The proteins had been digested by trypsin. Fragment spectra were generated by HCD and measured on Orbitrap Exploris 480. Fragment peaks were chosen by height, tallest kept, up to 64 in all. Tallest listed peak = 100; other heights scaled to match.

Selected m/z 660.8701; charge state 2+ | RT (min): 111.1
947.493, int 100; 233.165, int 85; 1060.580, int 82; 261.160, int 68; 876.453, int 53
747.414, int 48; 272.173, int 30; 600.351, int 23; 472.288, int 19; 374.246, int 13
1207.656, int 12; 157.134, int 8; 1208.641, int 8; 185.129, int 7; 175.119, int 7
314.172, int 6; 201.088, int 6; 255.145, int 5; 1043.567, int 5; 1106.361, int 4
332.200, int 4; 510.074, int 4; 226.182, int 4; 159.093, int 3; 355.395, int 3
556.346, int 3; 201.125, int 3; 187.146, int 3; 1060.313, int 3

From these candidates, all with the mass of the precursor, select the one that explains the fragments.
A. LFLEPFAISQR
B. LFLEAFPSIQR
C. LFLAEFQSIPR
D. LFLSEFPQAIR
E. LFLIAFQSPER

C
Tally of matched b and y ions: 8 for A, 8 for B, 11 for C, 6 for D and 6 for E.

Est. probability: 0.99
Fragment ions:
157.134,int LA-CO
175.119,y1
185.129,int LA
201.088,int AE
201.125,int SI
233.165,a2
255.145,y2-NH3
261.160,b2
272.173,y2
314.172,int LAE
332.200,int FLA
374.246,b3
472.288,y4
600.351,y5
747.414,y6
876.453,y7
947.493,y8
1043.567,y9-NH3
1060.580,y9
1207.656,y10